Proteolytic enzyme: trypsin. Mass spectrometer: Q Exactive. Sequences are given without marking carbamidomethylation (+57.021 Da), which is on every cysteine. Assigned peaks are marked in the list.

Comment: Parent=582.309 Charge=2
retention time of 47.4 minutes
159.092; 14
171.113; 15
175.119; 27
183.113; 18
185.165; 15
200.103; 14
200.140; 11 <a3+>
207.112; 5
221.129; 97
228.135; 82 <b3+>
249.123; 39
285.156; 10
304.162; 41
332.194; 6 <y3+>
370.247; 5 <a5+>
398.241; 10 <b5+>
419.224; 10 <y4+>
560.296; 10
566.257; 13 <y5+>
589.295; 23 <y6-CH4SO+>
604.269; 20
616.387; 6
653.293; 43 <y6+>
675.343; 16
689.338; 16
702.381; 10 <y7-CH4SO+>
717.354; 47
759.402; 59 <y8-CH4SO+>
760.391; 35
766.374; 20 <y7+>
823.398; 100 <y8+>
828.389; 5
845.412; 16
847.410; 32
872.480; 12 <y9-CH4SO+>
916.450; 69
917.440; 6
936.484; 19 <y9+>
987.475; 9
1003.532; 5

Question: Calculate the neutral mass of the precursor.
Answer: Neutral mass: 1162.603 Da; formula: (m/z − 1.00728) × 2.

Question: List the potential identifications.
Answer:
1) AGVIGLSM(+15.99)SNAK | 0.99

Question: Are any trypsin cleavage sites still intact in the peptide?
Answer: It has none.

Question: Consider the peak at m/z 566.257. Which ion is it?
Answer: The peak at m/z 566.257 belongs to y5+, i.e. the last 5 residues (MSNAK), charge 1+.

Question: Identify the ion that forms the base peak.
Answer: For m/z 823.398, the assignment is y8+: the last 8 residues (GLSMSNAK), charge 1+.

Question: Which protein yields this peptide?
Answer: 3-oxoacyl-[acyl-carrier-protein] reductase (THAPSDRAFT_270321, B8BTK3, Thalassiosira pseudonana), residues 227 to 238.